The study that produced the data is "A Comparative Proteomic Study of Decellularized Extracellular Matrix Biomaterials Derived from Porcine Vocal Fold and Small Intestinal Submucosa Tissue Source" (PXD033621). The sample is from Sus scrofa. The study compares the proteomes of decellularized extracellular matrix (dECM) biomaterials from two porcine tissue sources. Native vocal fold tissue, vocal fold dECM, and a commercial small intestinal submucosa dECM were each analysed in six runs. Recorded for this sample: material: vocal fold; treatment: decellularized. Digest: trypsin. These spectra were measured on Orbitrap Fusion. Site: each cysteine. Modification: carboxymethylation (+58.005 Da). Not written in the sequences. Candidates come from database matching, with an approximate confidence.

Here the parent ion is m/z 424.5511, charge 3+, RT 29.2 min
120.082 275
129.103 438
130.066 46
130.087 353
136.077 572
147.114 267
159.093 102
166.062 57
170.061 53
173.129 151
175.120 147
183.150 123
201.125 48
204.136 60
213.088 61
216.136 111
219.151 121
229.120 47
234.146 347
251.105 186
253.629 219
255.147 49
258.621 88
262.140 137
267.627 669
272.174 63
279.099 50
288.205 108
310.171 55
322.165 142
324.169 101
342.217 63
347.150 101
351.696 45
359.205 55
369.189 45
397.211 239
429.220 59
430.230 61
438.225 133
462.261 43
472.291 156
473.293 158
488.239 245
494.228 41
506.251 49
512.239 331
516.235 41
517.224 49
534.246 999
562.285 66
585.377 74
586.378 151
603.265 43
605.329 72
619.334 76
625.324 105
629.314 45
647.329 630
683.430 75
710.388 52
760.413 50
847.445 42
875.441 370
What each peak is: 147.11 y1, 234.15 y2, 397.21 y3, 512.24 y4, 625.32 y5, 166.06 b1, 322.17 b2, 534.25 b4, 267.63 b4++, 647.33 b5, 324.17 b5++, 760.41 b6, 875.44 b7, 438.23 b7++, 129.10 y1-H2O, 130.09 y1-NH3, 216.14 y2-H2O, 494.23 y4-H2O, 516.24 b4-H2O, 517.22 b4-NH3, 258.62 b4-H2O++, 629.31 b5-H2O, 429.22 b7-H2O++, 506.25 a4, 619.33 a5, 847.45 a7, 201.13 internal-DL-CO, 213.09 internal-PD, 229.12 internal-DL, 251.11 internal-YS, 279.10 internal-DY, 369.19 internal-RPD, 136.08 Y immonium
Best match: [+27.9949]-HRPDLIDYSK
P(correct): 0.90
Close rivals: none
Formula: C56H86N16O18
Theoretical neutral mass: 1270.6306 Da
Error: +0.7 ppm
Intensity explained: 68%
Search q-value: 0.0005
Measured neutral mass: 1270.631 Da
Stretches of unproven order: P3-D4